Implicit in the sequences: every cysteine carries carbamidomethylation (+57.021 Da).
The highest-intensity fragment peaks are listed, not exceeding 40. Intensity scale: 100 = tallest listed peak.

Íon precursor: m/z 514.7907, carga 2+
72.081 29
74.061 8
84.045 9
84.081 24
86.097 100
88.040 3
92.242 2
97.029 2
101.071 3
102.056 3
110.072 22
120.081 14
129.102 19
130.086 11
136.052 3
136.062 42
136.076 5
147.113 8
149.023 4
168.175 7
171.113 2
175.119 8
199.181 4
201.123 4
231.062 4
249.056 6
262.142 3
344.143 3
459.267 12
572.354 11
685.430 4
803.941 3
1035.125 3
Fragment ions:
y_1 +R: 175.119
y_4 +GLN: 459.267
y_5 +I: 572.354
y_6 +I: 685.430
b_2 +DD: 231.062
b_3 +I: 344.143
a_1: 88.040
immonium L/I: 86.097
Sequence: DDIIIGLNR (firm, 99%)
PTMs: none; Elemental formula: C44H77N13O15; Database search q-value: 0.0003

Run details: The biological source of the sample is Klebsiella pneumoniae. Bacterial proteins digested, phosphopeptides enriched, analysed by LC-MS/MS on a TripleTOF 5600. Sample conditions: extract: phosphopeptide enrichment. Protease for the digest: trypsin. Instrument of acquisition: TripleTOF 5600.